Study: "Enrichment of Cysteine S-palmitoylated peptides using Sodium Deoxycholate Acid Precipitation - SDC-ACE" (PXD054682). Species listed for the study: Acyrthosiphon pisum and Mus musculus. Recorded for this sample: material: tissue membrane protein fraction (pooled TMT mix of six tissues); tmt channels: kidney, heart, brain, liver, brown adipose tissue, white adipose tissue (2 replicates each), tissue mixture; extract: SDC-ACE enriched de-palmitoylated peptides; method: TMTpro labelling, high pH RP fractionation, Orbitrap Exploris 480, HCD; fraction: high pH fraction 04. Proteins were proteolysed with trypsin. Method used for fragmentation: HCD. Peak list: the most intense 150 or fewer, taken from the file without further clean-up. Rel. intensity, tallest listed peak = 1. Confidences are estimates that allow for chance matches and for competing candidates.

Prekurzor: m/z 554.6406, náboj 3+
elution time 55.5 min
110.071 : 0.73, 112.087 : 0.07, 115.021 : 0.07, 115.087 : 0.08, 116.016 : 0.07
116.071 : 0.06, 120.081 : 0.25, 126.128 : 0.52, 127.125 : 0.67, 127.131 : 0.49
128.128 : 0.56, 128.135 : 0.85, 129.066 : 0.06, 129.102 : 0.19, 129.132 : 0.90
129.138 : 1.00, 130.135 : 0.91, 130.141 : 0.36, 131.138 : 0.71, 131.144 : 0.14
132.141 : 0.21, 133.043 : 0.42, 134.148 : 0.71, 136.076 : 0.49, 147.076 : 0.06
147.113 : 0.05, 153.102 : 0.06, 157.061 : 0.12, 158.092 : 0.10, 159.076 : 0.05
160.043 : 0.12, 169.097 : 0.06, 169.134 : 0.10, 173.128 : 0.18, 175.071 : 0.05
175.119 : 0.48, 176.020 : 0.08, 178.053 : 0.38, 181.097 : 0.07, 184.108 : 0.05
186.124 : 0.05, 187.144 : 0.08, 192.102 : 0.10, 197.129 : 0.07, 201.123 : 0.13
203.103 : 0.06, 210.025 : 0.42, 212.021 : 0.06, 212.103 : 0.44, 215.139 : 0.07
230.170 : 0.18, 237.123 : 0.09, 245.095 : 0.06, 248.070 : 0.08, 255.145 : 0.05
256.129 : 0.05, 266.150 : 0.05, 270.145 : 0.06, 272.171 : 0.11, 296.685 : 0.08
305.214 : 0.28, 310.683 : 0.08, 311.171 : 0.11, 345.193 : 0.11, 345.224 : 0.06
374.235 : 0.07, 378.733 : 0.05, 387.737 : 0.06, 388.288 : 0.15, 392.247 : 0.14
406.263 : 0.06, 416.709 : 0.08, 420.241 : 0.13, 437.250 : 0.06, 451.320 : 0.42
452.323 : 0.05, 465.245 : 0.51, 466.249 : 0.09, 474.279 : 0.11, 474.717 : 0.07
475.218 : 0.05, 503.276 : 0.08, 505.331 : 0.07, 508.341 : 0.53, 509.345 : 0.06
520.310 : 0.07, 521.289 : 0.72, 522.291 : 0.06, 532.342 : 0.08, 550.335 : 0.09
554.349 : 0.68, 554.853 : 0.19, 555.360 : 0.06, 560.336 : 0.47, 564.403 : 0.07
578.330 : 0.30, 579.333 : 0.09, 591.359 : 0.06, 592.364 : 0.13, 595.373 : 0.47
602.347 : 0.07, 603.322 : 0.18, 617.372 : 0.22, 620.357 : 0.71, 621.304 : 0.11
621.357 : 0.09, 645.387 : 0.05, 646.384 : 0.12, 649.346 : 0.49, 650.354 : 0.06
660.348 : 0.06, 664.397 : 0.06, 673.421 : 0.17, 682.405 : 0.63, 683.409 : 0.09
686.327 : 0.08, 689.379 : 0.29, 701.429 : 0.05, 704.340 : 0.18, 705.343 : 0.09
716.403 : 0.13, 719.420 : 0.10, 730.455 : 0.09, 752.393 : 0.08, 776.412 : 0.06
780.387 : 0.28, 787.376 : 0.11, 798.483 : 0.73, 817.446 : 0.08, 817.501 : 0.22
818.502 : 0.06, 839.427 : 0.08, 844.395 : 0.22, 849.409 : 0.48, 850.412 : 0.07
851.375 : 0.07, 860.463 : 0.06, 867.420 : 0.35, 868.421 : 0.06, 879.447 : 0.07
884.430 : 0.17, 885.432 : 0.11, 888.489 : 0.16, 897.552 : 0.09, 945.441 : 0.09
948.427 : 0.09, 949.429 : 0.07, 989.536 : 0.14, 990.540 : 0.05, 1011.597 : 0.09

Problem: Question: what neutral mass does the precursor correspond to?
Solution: Neutral mass = 3 × (m/z − 1.00728) = 1660.900 Da.

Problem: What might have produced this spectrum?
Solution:
1) (tmtpro)-DTVC(cam)SLSSGK(tmtpro) [very strong]

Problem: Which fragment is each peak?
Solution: reporter = 126.128; reporter = 127.125; reporter = 127.131; reporter = 128.128; reporter = 128.135; reporter = 129.132; reporter = 129.138; reporter = 130.135; reporter = 130.141; reporter = 131.138; reporter = 131.144; reporter = 132.141; immonium C(cam) = 133.043; reporter = 134.148; intact tag = 305.214; a1 = 392.247; b1 = 420.241; y1 = 451.320; y1 iso1 = 452.323; b2-H2O = 503.276; y2 = 508.341; y2 iso1 = 509.345; b2 = 521.289; b2 iso1 = 522.291; a3 = 592.364; y3 = 595.373; b3-H2O = 602.347; b3 = 620.357; b3 iso1 = 621.357; y4-H2O = 664.397; y4 = 682.405; y4 iso1 = 683.409; a4 = 752.393; b4 = 780.387; a5 = 839.427; b5-H2O = 849.409; b5-H2O iso1 = 850.412; b5 = 867.420; b5 iso1 = 868.421